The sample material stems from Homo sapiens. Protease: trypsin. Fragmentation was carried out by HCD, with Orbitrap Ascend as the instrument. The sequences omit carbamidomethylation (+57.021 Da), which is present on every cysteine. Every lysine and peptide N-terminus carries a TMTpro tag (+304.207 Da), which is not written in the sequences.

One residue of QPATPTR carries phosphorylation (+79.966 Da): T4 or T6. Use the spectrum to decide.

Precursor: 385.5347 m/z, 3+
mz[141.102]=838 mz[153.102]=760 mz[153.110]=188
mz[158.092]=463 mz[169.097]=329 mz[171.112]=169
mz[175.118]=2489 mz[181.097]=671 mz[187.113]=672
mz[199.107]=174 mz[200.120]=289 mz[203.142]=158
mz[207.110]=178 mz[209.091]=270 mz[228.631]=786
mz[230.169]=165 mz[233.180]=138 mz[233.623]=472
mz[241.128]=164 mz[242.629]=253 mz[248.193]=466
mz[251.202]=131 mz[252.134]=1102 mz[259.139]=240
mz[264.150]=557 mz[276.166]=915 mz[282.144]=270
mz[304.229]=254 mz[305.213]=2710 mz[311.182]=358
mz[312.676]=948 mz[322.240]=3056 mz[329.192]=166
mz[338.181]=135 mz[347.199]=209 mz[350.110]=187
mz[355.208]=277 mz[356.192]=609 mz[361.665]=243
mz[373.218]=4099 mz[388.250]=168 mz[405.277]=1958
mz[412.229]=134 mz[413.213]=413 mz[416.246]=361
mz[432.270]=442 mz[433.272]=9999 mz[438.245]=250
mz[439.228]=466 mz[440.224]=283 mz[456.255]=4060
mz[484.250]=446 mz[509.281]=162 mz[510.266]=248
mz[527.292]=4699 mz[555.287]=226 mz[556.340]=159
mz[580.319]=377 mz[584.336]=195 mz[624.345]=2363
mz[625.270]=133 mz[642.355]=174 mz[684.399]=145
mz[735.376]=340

For y3 2+ at 187.113, y2 at 276.166 and y3 at 373.218, T4 gives a match and placement on T6 gives none. It is on T4, making the peptide QPAT(+79.97)PTR.

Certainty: very high
Peak annotations: b1 = 433.272, y5-H3PO4 = 527.292, y3 = 373.218, y4-H3PO4 = 456.255, whole tag = 305.213, y1 = 175.118, y6-H3PO4 = 624.345, a1 = 405.277, y6-H3PO4 2+ = 312.676, y2 = 276.166, int(PA-CO) = 141.102, y4-H3PO4 2+ = 228.631, y3 2+ = 187.113, int(PT-H2O) = 181.097, y3-NH3 = 356.192, y5-H3PO4 2+ = 264.150, y1-NH3 = 158.092, int(PA) = 169.097, y3-H2O = 355.208, y6 2+ = 361.665, y2-NH3 = 259.139, b3-NH3 = 584.336, int(PAT(+79.97)) = 350.110, int(PT) = 199.107, int(PT-CO) = 171.112, b4-H3PO4 = 684.399, y5 = 625.270